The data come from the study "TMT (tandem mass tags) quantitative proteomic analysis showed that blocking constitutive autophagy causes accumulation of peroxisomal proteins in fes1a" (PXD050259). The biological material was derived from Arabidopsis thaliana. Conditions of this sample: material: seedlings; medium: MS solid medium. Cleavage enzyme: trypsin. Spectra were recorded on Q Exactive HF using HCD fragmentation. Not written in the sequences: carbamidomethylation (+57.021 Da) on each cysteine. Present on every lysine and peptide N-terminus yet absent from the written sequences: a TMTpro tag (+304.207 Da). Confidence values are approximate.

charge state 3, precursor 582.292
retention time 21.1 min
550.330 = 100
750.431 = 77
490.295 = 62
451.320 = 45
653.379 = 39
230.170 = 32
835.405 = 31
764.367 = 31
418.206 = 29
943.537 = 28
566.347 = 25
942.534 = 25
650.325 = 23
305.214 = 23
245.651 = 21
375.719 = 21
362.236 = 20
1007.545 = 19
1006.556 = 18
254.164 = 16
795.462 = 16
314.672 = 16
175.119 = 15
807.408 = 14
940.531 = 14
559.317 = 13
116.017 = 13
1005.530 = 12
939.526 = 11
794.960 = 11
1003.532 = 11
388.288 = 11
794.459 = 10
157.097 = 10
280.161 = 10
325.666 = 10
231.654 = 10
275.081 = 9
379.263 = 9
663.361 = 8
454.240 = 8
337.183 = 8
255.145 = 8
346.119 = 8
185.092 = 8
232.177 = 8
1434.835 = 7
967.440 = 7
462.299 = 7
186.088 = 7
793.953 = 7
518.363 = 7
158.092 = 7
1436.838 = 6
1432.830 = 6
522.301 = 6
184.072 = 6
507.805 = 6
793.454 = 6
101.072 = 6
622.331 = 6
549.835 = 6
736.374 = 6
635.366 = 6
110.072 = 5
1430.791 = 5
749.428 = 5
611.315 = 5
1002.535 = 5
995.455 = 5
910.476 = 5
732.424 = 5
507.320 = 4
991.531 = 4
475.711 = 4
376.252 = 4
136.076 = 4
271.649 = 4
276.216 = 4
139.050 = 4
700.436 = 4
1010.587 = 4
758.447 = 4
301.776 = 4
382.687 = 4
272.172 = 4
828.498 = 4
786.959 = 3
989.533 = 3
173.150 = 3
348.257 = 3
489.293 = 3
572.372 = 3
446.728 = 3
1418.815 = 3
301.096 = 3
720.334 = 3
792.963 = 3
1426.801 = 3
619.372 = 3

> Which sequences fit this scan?
- GQCNACPSDK (99%)

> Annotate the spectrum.
101.072 [immonium Q], 305.214 [intact tag], 346.119 [CNA internal], 362.236 [b1+], 375.719 [y4++], 446.728 [y5-H2O++], 451.320 [y1+], 462.299 [a2+], 490.295 [b2+], 566.347 [y2+], 622.331 [a3+], 635.366 [y3-H2O+], 650.325 [b3+], 653.379 [y3+], 732.424 [y4-H2O+], 736.374 [a4+], 750.431 [y4+], 764.367 [b4+], 807.408 [a5+], 835.405 [b5+]

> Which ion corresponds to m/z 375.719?
Assignment for m/z 375.719: y4++, i.e. the last 4 residues (PSDK), charge 2+.

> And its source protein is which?
EP1-like glycoprotein 3 (At1g78850, Q9ZVA4), residues 330 to 339.

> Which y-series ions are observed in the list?
y1, y2, y3 and y4.

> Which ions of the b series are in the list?
b1, b2, b3, b4 and b5.